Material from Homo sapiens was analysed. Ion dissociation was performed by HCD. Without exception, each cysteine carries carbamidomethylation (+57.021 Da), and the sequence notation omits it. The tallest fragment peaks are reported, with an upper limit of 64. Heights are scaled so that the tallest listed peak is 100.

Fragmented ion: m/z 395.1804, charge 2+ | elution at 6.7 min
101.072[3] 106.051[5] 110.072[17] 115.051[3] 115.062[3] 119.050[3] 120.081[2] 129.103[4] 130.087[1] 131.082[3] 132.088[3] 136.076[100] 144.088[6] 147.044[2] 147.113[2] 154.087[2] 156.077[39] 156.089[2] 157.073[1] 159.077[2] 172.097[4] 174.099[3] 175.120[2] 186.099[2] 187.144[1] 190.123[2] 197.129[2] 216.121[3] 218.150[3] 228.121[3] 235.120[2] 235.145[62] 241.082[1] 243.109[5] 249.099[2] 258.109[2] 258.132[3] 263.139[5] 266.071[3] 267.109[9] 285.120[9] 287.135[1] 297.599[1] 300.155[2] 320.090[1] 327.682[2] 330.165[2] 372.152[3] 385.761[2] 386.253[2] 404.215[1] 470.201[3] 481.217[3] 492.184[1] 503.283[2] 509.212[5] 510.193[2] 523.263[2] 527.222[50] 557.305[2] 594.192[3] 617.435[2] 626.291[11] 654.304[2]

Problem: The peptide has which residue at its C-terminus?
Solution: Histidine [H].

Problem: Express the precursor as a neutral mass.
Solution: Evaluating 2 × (m/z − 1.00728) gives 788.346 Da.

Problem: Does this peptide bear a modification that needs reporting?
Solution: None to report.

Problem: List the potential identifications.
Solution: YVGGQEH (confidence 0.98)

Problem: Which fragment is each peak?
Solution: {"101.072": "imm(Q)", "110.072": "imm(H)", "115.051": "int GG", "136.076": "imm(Y)", "156.077": "y1", "235.145": "a2", "243.109": "int GGQ", "258.109": "int QE", "263.139": "b2", "267.109": "y2-18", "285.120": "y2", "372.152": "int GGQE", "470.201": "y4", "509.212": "y5-18", "510.193": "y5-17", "527.222": "y5", "626.291": "y6"}

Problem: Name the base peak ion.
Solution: What appears at m/z 136.076 is imm(Y), namely the immonium ion of tyrosine.

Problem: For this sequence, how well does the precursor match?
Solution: The deviation from the calculated m/z of 395.1799 is +1.2 ppm.